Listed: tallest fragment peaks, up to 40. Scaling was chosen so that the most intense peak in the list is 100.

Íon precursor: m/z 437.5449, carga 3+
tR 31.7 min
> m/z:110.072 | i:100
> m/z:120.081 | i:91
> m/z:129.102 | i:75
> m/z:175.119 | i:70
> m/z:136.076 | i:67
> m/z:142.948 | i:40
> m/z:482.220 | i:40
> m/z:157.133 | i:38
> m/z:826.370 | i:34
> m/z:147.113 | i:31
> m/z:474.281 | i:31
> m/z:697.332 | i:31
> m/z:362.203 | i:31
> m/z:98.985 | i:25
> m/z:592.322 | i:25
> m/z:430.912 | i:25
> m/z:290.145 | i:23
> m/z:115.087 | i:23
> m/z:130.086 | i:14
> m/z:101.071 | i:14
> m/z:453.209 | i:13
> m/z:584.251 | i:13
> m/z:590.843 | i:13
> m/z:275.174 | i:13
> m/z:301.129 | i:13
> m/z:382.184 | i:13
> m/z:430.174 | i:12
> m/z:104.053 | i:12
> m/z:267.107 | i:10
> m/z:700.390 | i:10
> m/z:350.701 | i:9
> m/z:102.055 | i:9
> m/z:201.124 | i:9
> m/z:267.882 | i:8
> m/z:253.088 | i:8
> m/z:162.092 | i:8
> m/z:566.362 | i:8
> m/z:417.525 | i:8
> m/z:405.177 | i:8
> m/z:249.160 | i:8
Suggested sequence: ALYHELMYDR
How sure: confident
Modifications: none
Chemical formula: C59H87N15O17S
Matched intensity: 48%
Protein match: ATP-dependent RNA helicase ROK1 (ROK1, P45818)
Location: 387-396
Measured neutral mass: 1309.613 Da
Peak labels: 175.12 y1, 290.15 y2, 453.21 y3, 584.25 y4, 697.33 y5, 826.37 y6, 482.22 y7^2+, 405.18 y6-NH3^2+, 157.13 a2, 267.11 internal HE, 301.13 internal YH, 430.17 internal YHE, 102.06 Imm-E, 104.05 Imm-M, 110.07 Imm-H, 136.08 Imm-Y

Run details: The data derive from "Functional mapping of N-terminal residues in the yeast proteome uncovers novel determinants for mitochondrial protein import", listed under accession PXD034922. Biological source: Saccharomyces cerevisiae. Sample details: strain: BY4741; material: cells; genotype: ARD1-protein A tagged; treatment: bait Ard1p (NatA); extract: IgG affinity purification of translating ribosomes (sel-TRAP). The protein sample was treated with trypsin for digestion. Spectra from Q Exactive, fragmentation method HCD.